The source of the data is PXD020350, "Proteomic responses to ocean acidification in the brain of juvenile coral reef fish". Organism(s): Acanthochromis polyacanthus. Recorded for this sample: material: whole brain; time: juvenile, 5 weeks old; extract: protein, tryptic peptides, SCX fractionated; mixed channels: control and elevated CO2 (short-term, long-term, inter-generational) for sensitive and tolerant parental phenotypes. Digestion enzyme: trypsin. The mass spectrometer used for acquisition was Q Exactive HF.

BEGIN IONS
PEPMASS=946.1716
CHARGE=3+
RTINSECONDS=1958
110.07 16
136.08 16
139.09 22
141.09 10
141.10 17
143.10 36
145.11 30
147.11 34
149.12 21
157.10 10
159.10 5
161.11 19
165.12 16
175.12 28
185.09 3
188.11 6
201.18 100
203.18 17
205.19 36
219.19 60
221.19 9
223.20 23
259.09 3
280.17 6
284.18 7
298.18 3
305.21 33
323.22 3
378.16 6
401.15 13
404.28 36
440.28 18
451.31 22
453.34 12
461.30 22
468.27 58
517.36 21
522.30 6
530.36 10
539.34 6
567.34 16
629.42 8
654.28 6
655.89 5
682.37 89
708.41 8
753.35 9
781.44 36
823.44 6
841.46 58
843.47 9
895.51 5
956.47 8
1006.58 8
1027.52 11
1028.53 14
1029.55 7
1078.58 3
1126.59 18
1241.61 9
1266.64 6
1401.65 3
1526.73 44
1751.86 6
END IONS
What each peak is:
175.12 → y1 +R
522.30 → y4 +TFV
841.46 → y7 +GYV
956.47 → y8 +D
1027.52 → y9 +A
1126.59 → y10 +V
1241.61 → y11 +D
1526.73 → y14 +PGM
1028.53 → y16^2+ +PK(+304.21)
468.27 → b1 +(+304.21)-Y
567.34 → b2 +V
682.37 → b3 +D
781.44 → b4 +V
655.89 → b6^2+ +PK(+304.21)
823.44 → y7-H2O
440.28 → a1
539.34 → a2
401.15 → int PGMD
136.08 → imm Y
305.21 → tag ion
Putative peptide: (+304.21)-YVDVPK(+304.21)PGMDVADGYVTFVR (99%)
Chemical formula: C116[13C]14H202N30[15N]2O36S | Calculated mass: 2835.5091 Da | Mass error: -5.7 ppm | Explained intensity: 41% | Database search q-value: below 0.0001 | Precursor neutral mass: 2835.493 Da | Stretches of unproven order: P5-K6, P7-M9, G14-V16, T17-V19